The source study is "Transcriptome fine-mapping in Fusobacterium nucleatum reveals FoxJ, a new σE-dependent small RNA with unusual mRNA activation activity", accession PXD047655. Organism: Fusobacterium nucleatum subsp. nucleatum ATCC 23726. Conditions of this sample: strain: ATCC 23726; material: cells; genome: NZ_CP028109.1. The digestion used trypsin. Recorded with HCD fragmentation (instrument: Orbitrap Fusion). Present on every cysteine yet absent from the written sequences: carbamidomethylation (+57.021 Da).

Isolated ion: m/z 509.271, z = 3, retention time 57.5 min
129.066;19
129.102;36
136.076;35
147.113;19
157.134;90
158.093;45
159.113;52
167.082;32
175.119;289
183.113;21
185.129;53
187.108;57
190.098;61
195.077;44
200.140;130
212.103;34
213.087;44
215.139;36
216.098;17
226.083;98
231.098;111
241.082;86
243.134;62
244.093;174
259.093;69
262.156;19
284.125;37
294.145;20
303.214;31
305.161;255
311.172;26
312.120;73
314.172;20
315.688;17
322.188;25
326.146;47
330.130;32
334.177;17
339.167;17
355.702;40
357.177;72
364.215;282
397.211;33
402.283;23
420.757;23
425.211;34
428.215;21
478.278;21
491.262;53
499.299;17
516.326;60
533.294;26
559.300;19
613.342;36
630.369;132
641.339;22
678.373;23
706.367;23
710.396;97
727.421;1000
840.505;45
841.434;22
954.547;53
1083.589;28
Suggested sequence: EEAIENIPNNVKR - 0.50 / EEALENIPNNVKR - 0.50
Measured neutral mass: 1524.791 Da
Peak identities under the best match: AI-28 internal (157.134), y1-17 (158.093), y1 (175.119), AI internal (185.129), PN internal (212.103), IE-28 internal (215.139), EN-28 internal (216.098), EN-18 internal (226.083), a2 (231.098), b2-18 (241.082), IE internal (243.134), EN internal (244.093), b2 (259.093), y2 (303.214), b3-18 (312.120), EAI internal (314.172), y5^2 (315.688), PNN internal (326.146), b3 (330.130), IEN-18 internal (339.167), y6-17^2 (355.702), IEN internal (357.177), y6^2 (364.215), y3 (402.283), y7^2 (420.757), AIEN internal (428.215), y4-17 (499.299), y4 (516.326), y9-18^2 (533.294), y5-17 (613.342), y5 (630.369), y6-17 (710.396), y6 (727.421), y7 (840.505), y8 (954.547), y9 (1083.589)